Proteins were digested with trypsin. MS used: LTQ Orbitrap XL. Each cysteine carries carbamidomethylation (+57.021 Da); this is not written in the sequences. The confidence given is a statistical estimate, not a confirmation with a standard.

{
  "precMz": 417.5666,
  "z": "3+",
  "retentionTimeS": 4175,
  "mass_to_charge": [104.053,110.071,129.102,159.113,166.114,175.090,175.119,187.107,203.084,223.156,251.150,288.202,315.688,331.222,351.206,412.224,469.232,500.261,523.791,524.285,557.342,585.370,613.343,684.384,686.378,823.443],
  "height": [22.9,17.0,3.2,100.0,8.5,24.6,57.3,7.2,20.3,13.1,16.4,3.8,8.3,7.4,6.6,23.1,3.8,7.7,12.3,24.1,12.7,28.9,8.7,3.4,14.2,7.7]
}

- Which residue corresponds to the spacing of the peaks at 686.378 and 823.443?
  Difference 137.065, in line with histidine (H) (residue mass 137.059).

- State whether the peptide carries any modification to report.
  No, there is none to report.

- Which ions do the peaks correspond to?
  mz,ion
175.119,y(1)+
557.342,y(5)+
686.378,y(6)+
823.443,y(7)+
412.224,y(7)++
187.107,b(2)+
523.791,y(9)-H2O++
524.285,y(9)-NH3++
159.113,a(2)+
223.156,int(LH-CO)
251.150,int(LH)
110.071,imm. H

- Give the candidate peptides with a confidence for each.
  SVQLHEAITPR (99%)

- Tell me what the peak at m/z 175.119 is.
  The ion y(1)+ gives the peak at m/z 175.119; it corresponds to the last residue (R), charge 1+.

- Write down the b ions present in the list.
  b2.